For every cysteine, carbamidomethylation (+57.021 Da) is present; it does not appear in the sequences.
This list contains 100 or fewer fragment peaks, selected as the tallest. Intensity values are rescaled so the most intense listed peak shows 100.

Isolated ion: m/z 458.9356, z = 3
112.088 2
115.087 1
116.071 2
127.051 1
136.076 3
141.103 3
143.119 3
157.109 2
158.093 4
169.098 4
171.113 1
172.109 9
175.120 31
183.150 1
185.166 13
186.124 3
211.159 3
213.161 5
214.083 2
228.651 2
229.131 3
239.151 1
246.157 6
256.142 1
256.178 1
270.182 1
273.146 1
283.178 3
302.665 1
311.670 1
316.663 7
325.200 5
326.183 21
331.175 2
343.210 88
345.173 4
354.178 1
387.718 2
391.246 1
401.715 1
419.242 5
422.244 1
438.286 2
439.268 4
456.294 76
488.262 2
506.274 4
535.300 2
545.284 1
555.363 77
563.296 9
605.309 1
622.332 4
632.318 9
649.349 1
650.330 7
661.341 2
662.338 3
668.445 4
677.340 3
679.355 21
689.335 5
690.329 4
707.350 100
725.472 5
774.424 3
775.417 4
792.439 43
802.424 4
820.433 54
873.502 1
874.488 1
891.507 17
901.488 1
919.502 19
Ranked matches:
1) RVYSGSGLVLPAR, near certain, 99%
Modified residues: none; Calculated mass: 1373.7779 Da; Precursor mass error: +5.1 ppm; Bonds covered: 11 of 12; From protein: Kelch-like protein 34 (KLHL34, Q8N239); Protein positions: 235-247; Taxon: Homo sapiens; Order not fixed by the main ion series: R1-V2
Peak assignments: 112.09 immonium R-NH3, 136.08 immonium Y, 141.10 internal PA-CO, 143.12 internal GL-CO, 157.11 y(1)-H2O, 158.09 y(1)-NH3, 169.10 internal PA, 171.11 internal GL, 172.11 y(3)++, 175.12 y(1), 185.17 internal LV-CO, 213.16 internal LV, 228.65 y(4)++, 229.13 y(2)-NH3, 239.15 b(2)-NH3, 246.16 y(2), 256.18 b(2), 270.18 internal GLV, 273.15 b(5)-H2O++, 316.66 b(6)-H2O++, 325.20 y(3)-H2O, 326.18 y(3)-NH3, 343.21 y(3), 345.17 b(7)-H2O++, 354.18 b(7)++, 391.25 a(3), 401.72 b(8)-H2O++, 419.24 b(3), 438.29 y(4)-H2O, 439.27 y(4)-NH3, 456.29 y(4), 488.26 b(4)-H2O, 506.27 b(4), 535.30 a(5), 545.28 b(5)-H2O, 555.36 y(5), 563.30 b(5), 622.33 a(6), 632.32 b(6)-H2O, 650.33 b(6), 668.45 y(6), 679.36 a(7), 689.34 b(7)-H2O, 690.33 b(7)-NH3, 707.35 b(7), 725.47 y(7), 792.44 a(8), 802.42 b(8)-H2O, 820.43 b(8), 891.51 a(9), 901.49 b(9)-H2O, 919.50 b(9)

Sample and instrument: The sample was taken from Homo sapiens. Digest: trypsin. Fragmentation used: HCD.